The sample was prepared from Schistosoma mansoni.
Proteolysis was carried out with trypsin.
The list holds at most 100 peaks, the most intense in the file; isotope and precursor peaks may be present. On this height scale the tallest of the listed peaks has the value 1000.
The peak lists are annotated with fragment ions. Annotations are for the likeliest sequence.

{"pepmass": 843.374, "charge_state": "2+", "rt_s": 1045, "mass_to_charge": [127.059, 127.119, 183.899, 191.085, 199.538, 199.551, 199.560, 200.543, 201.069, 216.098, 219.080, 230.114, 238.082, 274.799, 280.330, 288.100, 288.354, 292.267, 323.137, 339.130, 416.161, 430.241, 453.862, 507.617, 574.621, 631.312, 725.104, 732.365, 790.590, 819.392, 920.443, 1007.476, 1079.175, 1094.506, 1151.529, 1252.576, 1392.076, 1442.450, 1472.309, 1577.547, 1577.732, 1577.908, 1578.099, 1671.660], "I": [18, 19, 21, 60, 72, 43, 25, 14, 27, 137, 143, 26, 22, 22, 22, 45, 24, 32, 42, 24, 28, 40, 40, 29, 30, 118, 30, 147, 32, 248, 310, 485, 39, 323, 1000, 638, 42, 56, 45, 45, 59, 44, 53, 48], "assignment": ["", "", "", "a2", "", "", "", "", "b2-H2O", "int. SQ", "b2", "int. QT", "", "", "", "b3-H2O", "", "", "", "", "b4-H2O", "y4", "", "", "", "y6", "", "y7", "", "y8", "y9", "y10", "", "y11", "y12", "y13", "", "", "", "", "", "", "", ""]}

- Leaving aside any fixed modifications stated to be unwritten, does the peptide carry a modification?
  No, there is none to report.

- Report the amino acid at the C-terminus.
  Arginine, i.e. R.

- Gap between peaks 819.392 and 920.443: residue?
  The distance between the peaks is 101.051, which fits the residue mass of threonine (T), 101.048.

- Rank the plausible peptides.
  MSSQTGSSTSTSNTGPR
How sure: 0.99

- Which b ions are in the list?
  b2.